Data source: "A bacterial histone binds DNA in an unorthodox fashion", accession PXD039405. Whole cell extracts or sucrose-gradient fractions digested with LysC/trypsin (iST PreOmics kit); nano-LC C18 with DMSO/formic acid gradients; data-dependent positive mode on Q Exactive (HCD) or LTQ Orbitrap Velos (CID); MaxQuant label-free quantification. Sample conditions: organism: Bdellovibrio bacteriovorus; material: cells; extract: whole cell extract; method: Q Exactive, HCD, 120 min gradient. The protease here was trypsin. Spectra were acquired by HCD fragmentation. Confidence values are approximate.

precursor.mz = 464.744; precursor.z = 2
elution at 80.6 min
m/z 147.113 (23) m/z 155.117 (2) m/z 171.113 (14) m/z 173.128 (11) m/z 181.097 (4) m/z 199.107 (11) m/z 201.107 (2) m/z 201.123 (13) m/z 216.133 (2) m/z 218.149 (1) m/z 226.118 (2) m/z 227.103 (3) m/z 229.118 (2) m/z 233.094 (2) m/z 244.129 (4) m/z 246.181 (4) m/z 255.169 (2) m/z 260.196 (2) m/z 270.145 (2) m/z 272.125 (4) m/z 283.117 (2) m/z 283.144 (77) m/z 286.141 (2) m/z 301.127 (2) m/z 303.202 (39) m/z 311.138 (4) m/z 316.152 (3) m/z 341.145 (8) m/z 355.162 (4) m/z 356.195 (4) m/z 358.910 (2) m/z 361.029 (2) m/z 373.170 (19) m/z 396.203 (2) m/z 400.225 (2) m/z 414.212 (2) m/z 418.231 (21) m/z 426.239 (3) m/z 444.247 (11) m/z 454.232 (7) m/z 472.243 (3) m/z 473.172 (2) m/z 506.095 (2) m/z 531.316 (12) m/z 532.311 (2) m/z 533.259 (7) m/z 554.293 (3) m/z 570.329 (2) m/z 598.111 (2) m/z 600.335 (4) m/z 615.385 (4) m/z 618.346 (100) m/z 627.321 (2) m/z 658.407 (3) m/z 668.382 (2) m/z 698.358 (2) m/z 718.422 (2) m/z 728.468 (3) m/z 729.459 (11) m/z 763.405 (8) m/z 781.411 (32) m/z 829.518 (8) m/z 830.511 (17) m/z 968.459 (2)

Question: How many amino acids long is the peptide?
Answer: Length: 8 residues.

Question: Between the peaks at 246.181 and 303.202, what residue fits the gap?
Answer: The difference is 57.021, which corresponds to glycine (G), residue mass 57.021.

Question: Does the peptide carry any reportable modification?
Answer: No, none.

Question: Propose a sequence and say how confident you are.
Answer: FYSIDGVK
Confidence: 99%

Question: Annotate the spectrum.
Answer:
* 618.346 = y_6
* 283.144 = a_2
* 303.202 = y_3
* 781.411 = y_7
* 147.113 = y_1
* 418.231 = y_4
* 373.170 = int(SIDG)
* 201.123 = int(SI)
* 531.316 = y_5
* 173.128 = int(SI-CO)
* 763.405 = y_7-H2O
* 246.181 = y_2
* 311.138 = b_2
* 600.335 = y_6-H2O
* 272.125 = int(DGV)
* 316.152 = int(SID)
* 400.225 = y_4-H2O
* 286.141 = int(IDG)
* 229.118 = int(ID)
* 201.107 = y_4-NH3^2+

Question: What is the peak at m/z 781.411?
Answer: The signal at m/z 781.411 is annotated y_7: the last 7 residues (YSIDGVK), charge 1+.

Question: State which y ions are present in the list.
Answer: y1, y2, y3, y4, y5, y6 and y7.

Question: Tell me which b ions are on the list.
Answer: b2.

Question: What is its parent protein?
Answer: Putative UDP-N-acetylglucosamine-2-epimerase NeuC (neuC, Q6MMF3, Bdellovibrio bacteriovorus), residues 383 to 390.